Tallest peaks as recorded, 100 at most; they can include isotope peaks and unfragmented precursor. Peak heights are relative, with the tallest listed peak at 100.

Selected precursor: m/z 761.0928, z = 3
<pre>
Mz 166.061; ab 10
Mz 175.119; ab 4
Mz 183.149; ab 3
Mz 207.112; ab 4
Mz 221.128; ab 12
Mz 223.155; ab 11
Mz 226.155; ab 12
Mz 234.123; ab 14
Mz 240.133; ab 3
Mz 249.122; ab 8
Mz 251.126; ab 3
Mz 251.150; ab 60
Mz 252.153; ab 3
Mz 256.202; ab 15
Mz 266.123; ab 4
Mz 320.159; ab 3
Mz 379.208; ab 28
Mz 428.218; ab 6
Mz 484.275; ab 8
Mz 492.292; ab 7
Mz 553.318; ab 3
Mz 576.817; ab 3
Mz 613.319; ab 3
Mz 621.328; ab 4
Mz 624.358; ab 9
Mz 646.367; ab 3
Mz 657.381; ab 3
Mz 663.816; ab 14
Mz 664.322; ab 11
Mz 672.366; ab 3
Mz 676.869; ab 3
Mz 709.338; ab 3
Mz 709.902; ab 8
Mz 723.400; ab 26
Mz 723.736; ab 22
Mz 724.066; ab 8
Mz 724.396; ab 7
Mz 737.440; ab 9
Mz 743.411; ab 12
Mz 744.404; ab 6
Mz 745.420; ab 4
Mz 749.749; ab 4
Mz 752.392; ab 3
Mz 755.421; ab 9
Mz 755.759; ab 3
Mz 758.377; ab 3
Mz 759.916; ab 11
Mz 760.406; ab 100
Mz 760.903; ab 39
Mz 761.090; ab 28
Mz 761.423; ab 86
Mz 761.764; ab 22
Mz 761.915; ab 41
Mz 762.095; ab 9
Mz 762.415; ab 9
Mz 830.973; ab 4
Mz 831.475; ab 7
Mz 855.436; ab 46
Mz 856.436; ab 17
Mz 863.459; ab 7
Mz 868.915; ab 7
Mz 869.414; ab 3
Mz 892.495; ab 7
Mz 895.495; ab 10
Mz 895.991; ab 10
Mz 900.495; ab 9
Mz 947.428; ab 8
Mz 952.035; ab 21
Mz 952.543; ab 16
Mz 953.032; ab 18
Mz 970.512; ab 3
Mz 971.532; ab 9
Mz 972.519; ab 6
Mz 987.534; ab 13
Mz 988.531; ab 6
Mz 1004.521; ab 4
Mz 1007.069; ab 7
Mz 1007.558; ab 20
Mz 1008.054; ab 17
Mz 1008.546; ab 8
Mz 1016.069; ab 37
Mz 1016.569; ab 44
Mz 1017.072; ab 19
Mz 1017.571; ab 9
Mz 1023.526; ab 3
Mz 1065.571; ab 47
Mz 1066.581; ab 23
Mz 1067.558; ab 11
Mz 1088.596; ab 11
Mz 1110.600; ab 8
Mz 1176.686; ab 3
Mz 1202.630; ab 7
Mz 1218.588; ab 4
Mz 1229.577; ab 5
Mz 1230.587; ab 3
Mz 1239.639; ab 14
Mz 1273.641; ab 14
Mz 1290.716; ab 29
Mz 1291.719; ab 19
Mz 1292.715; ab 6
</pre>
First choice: LHQIELEKPKPIPYIYGSR, 0.99
Formula: C107H169N27O28
Monoisotopic mass: 2280.2630 Da
Precursor mass error: -2.8 ppm
Bonds covered: 13 of 18
Ions assigned: 175.12: y1, 758.38: y6, 855.44: y7, 428.22: y7^2+, 1065.57: y9, 1290.72: y11, 709.90: y12^2+, 830.97: y14^2+, 895.50: y15^2+, 952.04: y16^2+, 1016.07: y17^2+, 723.40: y18^3+, 251.15: b2, 379.21: b3, 492.29: b4, 621.33: b5, 863.46: b7, 1088.60: b9, 657.38: b11^2+, 1007.07: y17-H2O^2+, 1007.56: y17-NH3^2+, 223.16: a2, 755.42: precursor-NH3^3+, 761.09: precursor^3+, 226.16: KP internal, 266.12: HQ internal, 484.28: QIEL internal, 252.15: b2 M+1, 723.74: y18^3+ M+1, 724.07: y18^3+ M+2, 724.40: y18^3+ M+3, 755.76: precursor-NH3^3+ M+1, 831.48: y14^2+ M+1, 856.44: y7 M+1, 895.99: y15^2+ M+1, 952.54: y16^2+ M+1, 1008.05: y17-NH3^2+ M+1, 1016.57: y17^2+ M+1, 1017.07: y17^2+ M+2, 1017.57: y17^2+ M+3, 1066.58: y9 M+1, 1291.72: y11 M+1, 1292.72: y11 M+2

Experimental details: Sampled organism(s): Homo sapiens. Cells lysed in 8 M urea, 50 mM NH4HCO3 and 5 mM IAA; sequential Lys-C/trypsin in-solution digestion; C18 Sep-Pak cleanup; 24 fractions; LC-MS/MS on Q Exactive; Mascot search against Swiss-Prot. Fragmentation used: HCD.